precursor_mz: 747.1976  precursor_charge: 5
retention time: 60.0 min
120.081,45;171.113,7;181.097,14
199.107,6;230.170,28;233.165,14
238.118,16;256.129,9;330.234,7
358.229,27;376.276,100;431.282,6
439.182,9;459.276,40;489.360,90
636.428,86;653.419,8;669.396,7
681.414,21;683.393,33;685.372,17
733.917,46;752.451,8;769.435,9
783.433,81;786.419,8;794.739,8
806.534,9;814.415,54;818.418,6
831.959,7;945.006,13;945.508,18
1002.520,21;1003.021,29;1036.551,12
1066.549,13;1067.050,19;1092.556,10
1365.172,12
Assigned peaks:
* 376.28 = y1
* 489.36 = y2
* 636.43 = y3
* 783.43 = b10(2+)
* 814.42 = b5
* 120.08 = immonium F
* 459.28 = b2
* 683.39 = b8(2+)
* 1003.02 = b14(2+) iso1
* 230.17 = whole tag
* 358.23 = b1
* 681.41 = internal EPPK[+229.1629]
* 1002.52 = b14(2+)
* 1067.05 = b15(2+) iso1
* 945.51 = b13(2+) iso1
* 685.37 = b4
* 238.12 = internal PTG-H2O
* 181.10 = internal TP-H2O
* 1066.55 = b15(2+)
* 945.01 = b13(2+)
* 1092.56 = b16-NH3(2+)
* 439.18 = internal PPED
* 256.13 = internal PTG
* 806.53 = y5
* 786.42 = a5
* 752.45 = internal PPK[+229.1629]EA
* 831.96 = b11(2+)
* 171.11 = internal GI
* 330.23 = a1
* 199.11 = internal TP
* 431.28 = a2
Putative peptide: [+229.1629]-QTPEEPPK[+229.1629]EAPPEDQS[-18.0106]PTAEEPTGIFLK[+229.1629], 40% or [+229.1629]-QTPEEPPK[+229.1629]EAPPEDQSPT[-18.0106]AEEPTGIFLK[+229.1629], 15% or [+229.1629]-QTPEEPPK[+229.1629]EAPPEDQSPTAEEPT[-18.0106]GIFLK[+229.1629], 15% or [+229.1629]-QTPEEPPK[+229.1629]EAPPEDQSPTAE[-18.0106]EPTGIFLK[+229.1629], 5% or something unlisted, 25%
Localization is not certain.
Precursor neutral mass: 3730.952 Da

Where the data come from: Organism(s): Mus musculus. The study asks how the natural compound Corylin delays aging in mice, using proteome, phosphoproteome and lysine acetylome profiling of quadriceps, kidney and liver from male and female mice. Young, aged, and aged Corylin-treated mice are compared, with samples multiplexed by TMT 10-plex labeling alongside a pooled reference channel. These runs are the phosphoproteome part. Sample details: strain: C57BL/6J; material: quadriceps muscle; extract: TiO2 phosphopeptide enrichment (acetyl-lysine flow-through); sex: female; mixed groups: young, aged, aged + Corylin, pooled reference. For digestion, trypsin was used. Tandem mass spectra were obtained on Orbitrap Fusion Lumos.